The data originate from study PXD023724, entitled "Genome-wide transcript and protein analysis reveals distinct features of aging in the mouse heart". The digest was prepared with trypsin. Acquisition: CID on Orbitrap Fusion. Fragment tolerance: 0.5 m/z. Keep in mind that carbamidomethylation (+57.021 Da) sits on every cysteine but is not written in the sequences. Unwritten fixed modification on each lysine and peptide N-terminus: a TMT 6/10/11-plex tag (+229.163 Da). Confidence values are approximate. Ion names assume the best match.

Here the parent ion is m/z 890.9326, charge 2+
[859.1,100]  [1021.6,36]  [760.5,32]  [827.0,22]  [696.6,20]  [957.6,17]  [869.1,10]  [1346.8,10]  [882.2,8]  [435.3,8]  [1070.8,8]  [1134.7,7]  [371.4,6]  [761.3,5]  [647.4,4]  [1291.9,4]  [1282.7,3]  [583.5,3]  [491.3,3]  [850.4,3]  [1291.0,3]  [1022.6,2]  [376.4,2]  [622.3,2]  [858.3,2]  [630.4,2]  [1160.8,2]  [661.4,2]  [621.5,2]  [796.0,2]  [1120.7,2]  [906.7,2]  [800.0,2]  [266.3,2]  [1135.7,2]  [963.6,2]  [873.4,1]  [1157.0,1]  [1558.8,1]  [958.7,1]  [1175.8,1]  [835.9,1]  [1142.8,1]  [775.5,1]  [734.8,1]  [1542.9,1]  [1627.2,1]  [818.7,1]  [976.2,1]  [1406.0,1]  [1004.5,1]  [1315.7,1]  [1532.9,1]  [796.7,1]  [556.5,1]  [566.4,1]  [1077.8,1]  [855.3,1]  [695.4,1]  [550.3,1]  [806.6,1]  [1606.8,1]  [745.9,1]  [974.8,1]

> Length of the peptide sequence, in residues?
Its length is 13 residues.

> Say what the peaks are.
435.3 is y3, 630.4 is y5-NH3, 647.4 is y5, 760.5 is y6, 882.2 is p-H2O(2+), 1021.6 is b7, 1022.6 is b7 M+1, 1134.7 is b8, 1135.7 is b8 M+1, 1346.8 is b10, 1606.8 is b12

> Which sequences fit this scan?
{"GM[Oxidation]QVNMDIPDM[Oxidation]LR": "firm"}